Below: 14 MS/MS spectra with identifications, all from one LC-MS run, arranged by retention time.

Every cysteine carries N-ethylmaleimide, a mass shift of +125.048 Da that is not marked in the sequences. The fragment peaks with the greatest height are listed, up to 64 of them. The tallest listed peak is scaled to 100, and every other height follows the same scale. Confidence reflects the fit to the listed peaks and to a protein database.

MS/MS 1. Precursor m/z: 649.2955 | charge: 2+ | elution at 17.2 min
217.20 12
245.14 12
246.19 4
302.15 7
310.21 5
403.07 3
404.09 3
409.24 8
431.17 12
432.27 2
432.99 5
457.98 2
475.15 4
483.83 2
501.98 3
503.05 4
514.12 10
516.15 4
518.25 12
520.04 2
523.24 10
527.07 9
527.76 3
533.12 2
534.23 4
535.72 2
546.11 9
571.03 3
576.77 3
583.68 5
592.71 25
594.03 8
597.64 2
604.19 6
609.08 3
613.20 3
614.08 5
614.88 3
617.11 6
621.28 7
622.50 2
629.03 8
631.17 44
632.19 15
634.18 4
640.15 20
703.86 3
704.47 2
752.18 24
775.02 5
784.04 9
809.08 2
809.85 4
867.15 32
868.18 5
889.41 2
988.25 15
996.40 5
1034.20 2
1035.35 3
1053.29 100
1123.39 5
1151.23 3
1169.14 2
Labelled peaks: 409.24: y3+ +YAR, 523.24: y4+ +N, 594.03: y5+ +A, 752.18: y7+ +TG, 867.15: y8+ +D, 996.40: y9+ +E, 1053.29: y10+ +G, 527.07: y10++, 592.71: y11++ +M, 245.14: b2+ +IM, 302.15: b3+ +G, 431.17: b4+ +E, 546.11: b5+ +D, 889.41: b9+, 1123.39: b11+ +YA, 634.18: y6-NH3+, 217.20: a2+, 403.07: a4+, 518.25: a5+ or y10-H2O++, 640.15: parent-H2O++, 432.27: b4+ isotope, 868.18: y8+ isotope
Best candidate: IMGEDTGANYAR, 99%
PTMs: none
Monoisotopic mass: 1296.5769 Da
Cleavages seen: 9 of 11
Precursor neutral mass: 1296.576 Da

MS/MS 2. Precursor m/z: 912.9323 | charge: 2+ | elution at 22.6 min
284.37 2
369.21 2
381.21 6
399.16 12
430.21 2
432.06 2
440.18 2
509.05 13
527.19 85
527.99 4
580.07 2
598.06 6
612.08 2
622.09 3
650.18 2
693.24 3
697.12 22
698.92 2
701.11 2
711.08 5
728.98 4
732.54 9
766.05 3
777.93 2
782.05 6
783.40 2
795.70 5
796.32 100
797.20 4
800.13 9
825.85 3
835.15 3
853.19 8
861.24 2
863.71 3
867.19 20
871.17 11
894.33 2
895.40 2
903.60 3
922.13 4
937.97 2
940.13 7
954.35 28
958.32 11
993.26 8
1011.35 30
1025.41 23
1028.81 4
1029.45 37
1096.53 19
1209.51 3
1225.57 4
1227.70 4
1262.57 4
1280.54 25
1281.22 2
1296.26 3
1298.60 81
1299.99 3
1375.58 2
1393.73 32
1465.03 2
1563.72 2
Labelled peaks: 430.21: y4+, 527.19: y5+ +P, 598.06: y6+ +A, 796.32: y8+ +PT, 867.19: y9+ +A, 954.35: y10+ +S, 1025.41: y11+ +A, 1096.53: y12+ +A, 1225.57: y13+ +E, 1393.73: y15+ +PA, 697.12: y15++, 732.54: y16++ +A, 825.85: y18++ +AD, 432.06: b5+, 800.13: b9+, 871.17: b10+ +A, 958.32: b11+ +S, 1029.45: b12+ +A, 1227.70: b14+ +PT, 1298.60: b15+ +A, 1563.72: b18+ +PPA, 509.05: y5-H2O+, 580.07: y6-H2O+, 1375.58: y15-H2O+, 711.08: b8-H2O+, 853.19: b10-H2O+, 1011.35: b12-H2O+, 1209.51: b14-H2O+, 1280.54: b15-H2O+, 797.20: y8+ isotope
Best candidate: SSADAPAEAASAPTAPPADK, 99%
PTMs: none
Monoisotopic mass: 1823.8537 Da
Cleavages seen: 13 of 19
Precursor neutral mass: 1823.850 Da

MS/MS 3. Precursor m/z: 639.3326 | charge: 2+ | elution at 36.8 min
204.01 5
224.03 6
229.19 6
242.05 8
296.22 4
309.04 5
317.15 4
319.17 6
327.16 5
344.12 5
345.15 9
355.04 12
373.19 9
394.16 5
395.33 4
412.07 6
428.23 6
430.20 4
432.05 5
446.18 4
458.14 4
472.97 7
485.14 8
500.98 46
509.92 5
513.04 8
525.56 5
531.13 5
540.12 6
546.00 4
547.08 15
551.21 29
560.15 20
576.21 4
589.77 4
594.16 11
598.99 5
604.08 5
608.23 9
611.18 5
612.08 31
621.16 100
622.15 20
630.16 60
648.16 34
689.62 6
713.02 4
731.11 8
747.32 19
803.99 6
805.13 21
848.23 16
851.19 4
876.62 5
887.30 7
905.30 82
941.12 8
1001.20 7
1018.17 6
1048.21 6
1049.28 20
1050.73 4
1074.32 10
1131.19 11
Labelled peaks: 204.01: y2+ +GK, 432.05: y4+ +LD, 547.08: y5+ +D, 648.16: y6+ +T, 747.32: y7+ +V, 848.23: y8+ +T, 905.30: y9+ +G, 560.15: y11++ +TI, 373.19: b4+, 430.20: b5+ +G, 531.13: b6+ +T, 731.11: b8+ +VT, 1074.32: b11+ +DLD, 887.30: y9-H2O+, 551.21: y11-H2O++, 242.05: b3-H2O+, 355.04: b4-H2O+, 412.07: b5-H2O+, 513.04: b6-H2O+, 612.08: b7-H2O+, 345.15: a4+
Best candidate: GTTIGTVTDLDGK, 99%
PTMs: none
Monoisotopic mass: 1276.6511 Da
Cleavages seen: 8 of 12
Precursor neutral mass: 1276.651 Da

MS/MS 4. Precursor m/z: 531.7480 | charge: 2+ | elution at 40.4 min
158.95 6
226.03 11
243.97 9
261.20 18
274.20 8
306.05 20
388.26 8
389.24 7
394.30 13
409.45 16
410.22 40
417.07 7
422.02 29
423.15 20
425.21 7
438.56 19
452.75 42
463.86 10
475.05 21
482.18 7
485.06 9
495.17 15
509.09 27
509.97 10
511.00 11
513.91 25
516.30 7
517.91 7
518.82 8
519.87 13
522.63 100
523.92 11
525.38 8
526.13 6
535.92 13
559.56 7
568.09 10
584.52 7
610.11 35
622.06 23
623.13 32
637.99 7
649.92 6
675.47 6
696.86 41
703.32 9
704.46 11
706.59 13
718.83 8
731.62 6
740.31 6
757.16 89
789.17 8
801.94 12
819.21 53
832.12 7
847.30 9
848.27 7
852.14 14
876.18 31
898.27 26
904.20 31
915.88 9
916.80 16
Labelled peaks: 261.20: y2+ +NK, 495.17: y4+ +YA, 610.11: y5+ +D, 757.16: y6+ +F, 904.20: y7+ +F, 452.75: y7++, 158.95: b2+ +TG, 306.05: b3+ +F, 568.09: b5+ +FD, 243.97: y2-NH3+, 740.31: y6-NH3+, 898.27: b8-H2O+, 522.63: parent-H2O++
Best candidate: TGFFDYANK, 99%
PTMs: none
Monoisotopic mass: 1061.4818 Da
Cleavages seen: 5 of 8
Precursor neutral mass: 1061.481 Da

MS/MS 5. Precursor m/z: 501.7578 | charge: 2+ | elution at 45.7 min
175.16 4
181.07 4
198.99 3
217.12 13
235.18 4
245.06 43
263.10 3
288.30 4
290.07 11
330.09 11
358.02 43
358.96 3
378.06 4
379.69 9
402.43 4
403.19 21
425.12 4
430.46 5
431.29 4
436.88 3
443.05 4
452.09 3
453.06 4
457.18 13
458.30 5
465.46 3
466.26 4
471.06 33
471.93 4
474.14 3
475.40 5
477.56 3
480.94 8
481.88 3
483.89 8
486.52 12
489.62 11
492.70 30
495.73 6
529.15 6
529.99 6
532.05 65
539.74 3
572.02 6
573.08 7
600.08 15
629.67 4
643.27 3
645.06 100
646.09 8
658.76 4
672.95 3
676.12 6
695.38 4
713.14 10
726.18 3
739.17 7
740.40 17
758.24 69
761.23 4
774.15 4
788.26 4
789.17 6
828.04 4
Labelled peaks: 290.07: y2+ +DR, 403.19: y3+ +L, 532.05: y4+ +E, 645.06: y5+ +L, 758.24: y6+ +I, 379.69: y6++, 245.06: b2+ +DE, 358.02: b3+ +I, 471.06: b4+ +L, 600.08: b5+ +E, 713.14: b6+ +L, 740.40: y6-H2O+, 453.06: b4-H2O+, 217.12: a2+, 330.09: a3+, 492.70: parent-H2O++, 358.96: b3+ isotope, 471.93: b4+ isotope, 646.09: y5+ isotope
Best candidate: DEILELDR, 99%
PTMs: none
Monoisotopic mass: 1001.5029 Da
Cleavages seen: 5 of 7
Precursor neutral mass: 1001.501 Da

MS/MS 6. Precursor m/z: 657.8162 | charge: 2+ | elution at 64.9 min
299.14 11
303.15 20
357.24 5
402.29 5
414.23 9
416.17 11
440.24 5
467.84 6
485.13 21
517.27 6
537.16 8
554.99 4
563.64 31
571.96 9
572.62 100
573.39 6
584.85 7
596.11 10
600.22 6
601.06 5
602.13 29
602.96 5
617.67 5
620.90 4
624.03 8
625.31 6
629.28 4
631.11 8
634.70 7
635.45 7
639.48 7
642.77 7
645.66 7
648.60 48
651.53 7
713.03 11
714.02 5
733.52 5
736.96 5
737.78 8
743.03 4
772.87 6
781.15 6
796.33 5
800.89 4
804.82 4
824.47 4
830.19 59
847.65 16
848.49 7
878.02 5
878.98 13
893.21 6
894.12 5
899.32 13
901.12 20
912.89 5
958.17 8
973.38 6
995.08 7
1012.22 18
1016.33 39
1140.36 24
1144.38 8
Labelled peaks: 303.15: y2+ +QR, 416.17: y3+ +L, 602.13: y4+ +W, 830.19: y5+ +C, 901.12: y6+ +A, 1016.33: y7+ +D, 1144.38: y8+ +Q, 572.62: y8++, 299.14: b3+ +GIQ, 414.23: b4+ +D, 485.13: b5+ +A, 713.03: b6+ +C, 899.32: b7+ +W, 1012.22: b8+ +L, 1140.36: b9+ +Q, 563.64: y8-H2O++, 648.60: parent-H2O++, 602.96: y4+ isotope, 714.02: b6+ isotope
Best candidate: GIQDACWLQR, 99%
PTMs: only the fixed ones
Monoisotopic mass: 1313.6187 Da
Cleavages seen: 8 of 9
Precursor neutral mass: 1313.618 Da

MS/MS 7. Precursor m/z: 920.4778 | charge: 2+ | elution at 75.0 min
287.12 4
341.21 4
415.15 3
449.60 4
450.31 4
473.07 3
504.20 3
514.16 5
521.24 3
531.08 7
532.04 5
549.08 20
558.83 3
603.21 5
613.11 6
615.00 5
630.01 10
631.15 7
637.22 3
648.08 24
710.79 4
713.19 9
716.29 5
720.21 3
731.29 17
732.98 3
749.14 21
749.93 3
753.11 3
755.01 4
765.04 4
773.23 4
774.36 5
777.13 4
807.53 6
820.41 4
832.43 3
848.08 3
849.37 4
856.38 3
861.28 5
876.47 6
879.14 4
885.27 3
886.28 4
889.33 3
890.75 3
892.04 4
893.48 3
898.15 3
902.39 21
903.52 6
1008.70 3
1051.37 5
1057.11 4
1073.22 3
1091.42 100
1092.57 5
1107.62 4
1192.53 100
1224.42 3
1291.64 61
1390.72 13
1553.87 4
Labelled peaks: 1091.42: y10+, 1192.53: y11+ +T, 1291.64: y12+ +V, 1390.72: y13+ +V, 1553.87: y14+ +Y, 287.12: b3+ +TGQ, 549.08: b5+ +YV, 648.08: b6+ +V, 749.14: b7+ +T, 531.08: b5-H2O+, 630.01: b6-H2O+, 731.29: b7-H2O+, 521.24: a5+, 1092.57: y10+ isotope
Best candidate: TGQYVVTPDNGTLTFVK, 90%
PTMs: none
Monoisotopic mass: 1838.9414 Da
Cleavages seen: 5 of 16
Precursor neutral mass: 1838.941 Da

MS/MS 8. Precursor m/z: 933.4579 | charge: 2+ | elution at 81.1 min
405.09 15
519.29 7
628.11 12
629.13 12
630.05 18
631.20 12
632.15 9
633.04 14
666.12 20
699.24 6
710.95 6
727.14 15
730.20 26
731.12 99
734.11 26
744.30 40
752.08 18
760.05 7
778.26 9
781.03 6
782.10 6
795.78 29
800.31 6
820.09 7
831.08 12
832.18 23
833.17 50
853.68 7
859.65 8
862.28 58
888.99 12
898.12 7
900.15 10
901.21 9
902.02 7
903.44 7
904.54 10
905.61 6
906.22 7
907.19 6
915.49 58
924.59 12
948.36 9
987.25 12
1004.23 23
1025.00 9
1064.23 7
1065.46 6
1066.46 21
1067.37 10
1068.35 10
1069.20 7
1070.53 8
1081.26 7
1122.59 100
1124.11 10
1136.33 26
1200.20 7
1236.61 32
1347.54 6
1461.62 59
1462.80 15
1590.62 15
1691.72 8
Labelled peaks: 519.29: y5+, 666.12: y6+ +F, 862.28: y8+ +PV, 1122.59: y10+ +PY, 1236.61: y11+ +N, 1461.62: y13+ +PQ, 731.12: y13++, 1590.62: y14+ +E, 795.78: y14++, 405.09: b3+ +FQE, 630.05: b5+ +PQ, 744.30: b6+ +N, 1004.23: b8+ +PY, 727.14: b6-NH3+, 987.25: b8-NH3+, 1691.72: a15+, 924.59: parent-H2O++, 1462.80: y13+ isotope
Best candidate: FQEPQNPYPVFDSIGK, 99%
PTMs: none
Monoisotopic mass: 1864.8996 Da
Cleavages seen: 7 of 15
Precursor neutral mass: 1864.901 Da

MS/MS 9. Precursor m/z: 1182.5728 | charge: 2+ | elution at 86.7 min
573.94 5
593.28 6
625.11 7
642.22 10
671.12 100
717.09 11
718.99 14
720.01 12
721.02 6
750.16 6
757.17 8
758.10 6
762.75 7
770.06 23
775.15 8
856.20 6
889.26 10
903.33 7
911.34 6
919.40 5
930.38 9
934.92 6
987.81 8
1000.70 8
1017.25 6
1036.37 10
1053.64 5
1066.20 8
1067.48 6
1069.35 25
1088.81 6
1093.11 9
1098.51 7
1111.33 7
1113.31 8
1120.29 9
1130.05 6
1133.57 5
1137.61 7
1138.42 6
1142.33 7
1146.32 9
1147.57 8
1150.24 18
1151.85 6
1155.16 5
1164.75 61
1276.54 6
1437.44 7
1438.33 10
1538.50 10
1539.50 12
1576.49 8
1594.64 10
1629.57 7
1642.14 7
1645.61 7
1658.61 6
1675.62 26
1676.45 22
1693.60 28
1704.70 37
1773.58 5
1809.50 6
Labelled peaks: 573.94: y5+, 671.12: y6+ +P, 770.06: y7+ +V, 1113.31: y10+ +TEI, 1276.54: y11+ +Y, 1704.70: y15+, 903.33: y16++ +T, 757.17: b8+, 1594.64: b15+, 1693.60: b16+ +V, 642.22: b7-H2O+, 1576.49: b15-H2O+, 1675.62: b16-H2O+, 1773.58: b17-NH3+, 1676.45: b16-H2O+ isotope
Best candidate: GNTGDNTPAM[Oxidation]LYTEIVPGEQIK, 90%
PTMs: oxidation on M10
Monoisotopic mass: 2363.1315 Da
Cleavages seen: 8 of 21
Precursor neutral mass: 2363.131 Da

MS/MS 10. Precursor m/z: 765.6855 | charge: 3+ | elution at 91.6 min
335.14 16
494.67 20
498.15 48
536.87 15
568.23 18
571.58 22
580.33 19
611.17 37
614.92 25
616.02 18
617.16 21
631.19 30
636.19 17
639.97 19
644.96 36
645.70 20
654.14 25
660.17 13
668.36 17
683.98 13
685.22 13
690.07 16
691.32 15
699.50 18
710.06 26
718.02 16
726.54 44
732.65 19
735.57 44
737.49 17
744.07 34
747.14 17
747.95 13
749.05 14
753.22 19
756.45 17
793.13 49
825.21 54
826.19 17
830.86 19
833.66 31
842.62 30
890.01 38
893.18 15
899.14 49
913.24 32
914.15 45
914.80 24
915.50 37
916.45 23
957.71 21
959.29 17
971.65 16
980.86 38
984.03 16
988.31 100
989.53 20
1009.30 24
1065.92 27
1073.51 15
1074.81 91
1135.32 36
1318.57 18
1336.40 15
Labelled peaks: 335.14: y3+ +GMK, 498.15: y4+ +Y, 611.17: y5+ +I, 710.06: y6+ +V, 825.21: y7+ +D, 988.31: y8+ +Y, 494.67: y8++, 1135.32: y9+ +F, 568.23: y9++, 1336.40: y12+ +GGS, 732.65: y13++ +Q, 893.18: y16++ +SFS, 744.07: b7+, 959.29: b9+ +SQ, 654.14: b13++, 735.57: b14++ +Y, 793.13: b15++ +D, 842.62: b16++ +V, 899.14: b17++ +I, 980.86: b18++ +Y, 1009.30: b19++ +G, 1074.81: b20++ +M, 571.58: b12-H2O++, 833.66: b16-H2O++, 1065.92: b20-H2O++, 826.19: y7+ isotope
Best candidate: THGDVSFSQGGSFYDVIYGMK, 99%
PTMs: none
Monoisotopic mass: 2294.0314 Da
Cleavages seen: 13 of 20
Precursor neutral mass: 2294.035 Da

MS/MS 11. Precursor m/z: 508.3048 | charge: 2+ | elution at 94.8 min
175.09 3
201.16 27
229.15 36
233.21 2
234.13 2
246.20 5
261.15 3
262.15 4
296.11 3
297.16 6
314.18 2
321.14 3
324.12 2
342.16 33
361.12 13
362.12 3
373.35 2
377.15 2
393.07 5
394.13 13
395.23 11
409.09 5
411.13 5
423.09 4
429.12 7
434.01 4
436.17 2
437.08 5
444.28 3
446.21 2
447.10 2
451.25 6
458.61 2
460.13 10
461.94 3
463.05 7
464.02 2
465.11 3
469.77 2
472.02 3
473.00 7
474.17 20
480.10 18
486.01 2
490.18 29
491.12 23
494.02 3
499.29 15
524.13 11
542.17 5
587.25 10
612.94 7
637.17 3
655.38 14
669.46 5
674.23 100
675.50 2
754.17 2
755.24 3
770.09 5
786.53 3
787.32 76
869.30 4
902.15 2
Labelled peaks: 246.20: y2+ +VK, 361.12: y3+ +D, 474.17: y4+ +I, 587.25: y5+ +I, 674.23: y6+ +S, 787.32: y7+ +I, 394.13: y7++, 229.15: b2+ +DL, 342.16: b3+ +I, 429.12: b4+ +S, 542.17: b5+ +I, 655.38: b6+ +I, 869.30: b8+ +DV, 324.12: b3-H2O+, 411.13: b4-H2O+, 524.13: b5-H2O+, 201.16: a2+, 314.18: a3+, 499.29: parent-H2O++, 362.12: y3+ isotope
Best candidate: DLISIIDVK, 99%
PTMs: none
Monoisotopic mass: 1014.5961 Da
Cleavages seen: 7 of 8
Precursor neutral mass: 1014.595 Da

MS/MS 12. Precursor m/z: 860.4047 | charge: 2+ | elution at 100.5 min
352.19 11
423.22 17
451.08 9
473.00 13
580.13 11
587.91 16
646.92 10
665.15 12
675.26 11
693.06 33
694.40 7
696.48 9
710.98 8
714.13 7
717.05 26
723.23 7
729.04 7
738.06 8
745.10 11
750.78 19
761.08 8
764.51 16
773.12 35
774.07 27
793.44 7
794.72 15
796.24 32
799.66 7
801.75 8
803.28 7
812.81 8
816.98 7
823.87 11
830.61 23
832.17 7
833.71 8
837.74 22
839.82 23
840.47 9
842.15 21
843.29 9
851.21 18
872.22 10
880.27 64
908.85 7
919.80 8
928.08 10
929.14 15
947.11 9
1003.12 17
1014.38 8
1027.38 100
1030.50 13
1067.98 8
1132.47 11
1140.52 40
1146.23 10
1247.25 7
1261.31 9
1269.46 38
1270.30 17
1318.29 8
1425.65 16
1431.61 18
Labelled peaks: 473.00: y4+, 717.05: y6+ +ED, 880.27: y7+ +Y, 1027.38: y8+ +F, 1140.52: y9+ +I, 1269.46: y10+ +E, 1425.65: y12+ +GV, 794.72: y13++ +Y, 352.19: b3+ +MYG, 451.08: b4+ +V, 580.13: b5+ +E, 693.06: b6+ +I, 1003.12: b8+ +FY, 1132.47: b9+ +E, 1247.25: b10+ +D, 1318.29: b11+ +A, 1431.61: b12+ +I, 675.26: b6-H2O+, 423.22: a4+, 665.15: a6+, 851.21: parent-H2O++, 1270.30: y10+ isotope
Best candidate: MYGVEIFYEDAINR, 99%
PTMs: none
Monoisotopic mass: 1718.7974 Da
Cleavages seen: 12 of 13
Precursor neutral mass: 1718.795 Da

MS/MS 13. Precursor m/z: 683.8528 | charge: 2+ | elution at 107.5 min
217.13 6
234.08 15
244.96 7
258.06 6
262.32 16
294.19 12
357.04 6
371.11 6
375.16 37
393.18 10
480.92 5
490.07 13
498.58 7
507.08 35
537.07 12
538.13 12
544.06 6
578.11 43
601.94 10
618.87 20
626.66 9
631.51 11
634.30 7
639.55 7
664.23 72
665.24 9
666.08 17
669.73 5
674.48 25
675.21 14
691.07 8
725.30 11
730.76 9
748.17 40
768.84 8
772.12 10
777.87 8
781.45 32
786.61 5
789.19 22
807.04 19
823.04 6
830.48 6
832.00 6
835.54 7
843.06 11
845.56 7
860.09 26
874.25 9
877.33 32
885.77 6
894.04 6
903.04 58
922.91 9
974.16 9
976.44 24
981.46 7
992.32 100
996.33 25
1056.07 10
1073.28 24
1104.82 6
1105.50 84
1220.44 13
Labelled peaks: 294.19: y2+ +FK, 393.18: y3+ +V, 507.08: y4+ +N, 578.11: y5+ +A, 691.07: y6+ +L, 748.17: y7+ +G, 877.33: y8+ +E, 992.32: y9+ +D, 1105.50: y10+ +L, 626.66: y11++ +F, 490.07: b4+, 618.87: b5+ +E, 789.19: b7+ +GL, 974.16: b9+ +AN, 1073.28: b10+ +V, 1220.44: b11+ +F, 244.96: b2-NH3+, 357.04: b3-H2O+, 601.94: b5-NH3+, 772.12: b7-NH3+, 234.08: a2+, 375.16: b3+ or y3-H2O+, 674.48: parent-H2O++
Best candidate: NFLDEGLANVFK, 99%
PTMs: none
Monoisotopic mass: 1365.6929 Da
Cleavages seen: 11 of 11
Precursor neutral mass: 1365.691 Da

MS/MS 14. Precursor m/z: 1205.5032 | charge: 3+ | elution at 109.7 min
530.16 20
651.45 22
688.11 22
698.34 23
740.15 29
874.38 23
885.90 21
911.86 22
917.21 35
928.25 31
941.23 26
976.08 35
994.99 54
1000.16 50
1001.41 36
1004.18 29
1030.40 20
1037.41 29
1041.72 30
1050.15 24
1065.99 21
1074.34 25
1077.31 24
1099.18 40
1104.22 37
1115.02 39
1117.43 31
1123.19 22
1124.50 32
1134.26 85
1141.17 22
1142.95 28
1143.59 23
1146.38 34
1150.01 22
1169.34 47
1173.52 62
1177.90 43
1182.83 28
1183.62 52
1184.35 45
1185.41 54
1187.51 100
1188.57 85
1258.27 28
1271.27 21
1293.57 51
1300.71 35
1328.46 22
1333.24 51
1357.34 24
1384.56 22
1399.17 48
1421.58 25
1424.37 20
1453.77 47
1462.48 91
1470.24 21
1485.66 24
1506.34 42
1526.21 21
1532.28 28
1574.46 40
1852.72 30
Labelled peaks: 530.16: y5+, 1000.16: y8+ +CEI, 1099.18: y9+ +V, 1293.57: y11+ +GH, 917.21: y16++, 1050.15: y18++ +HE, 1271.27: y21++ +LTC, 1357.34: y23++ +NG, 1462.48: y25++ +PN, 1506.34: y26++ +S, 1258.27: b20++
Best candidate: CFCSPNNGLTCHEAGCPSGHVCEIQAGVR, 90%
PTMs: only the fixed ones
Monoisotopic mass: 3613.4942 Da
Cleavages seen: 10 of 28
Precursor neutral mass: 3613.488 Da

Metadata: The digestion used trypsin. Mass spectrometer Orbitrap Fusion Lumos, fragmentation CID. Fragment masses are of low resolution, good to about 0.5 m/z.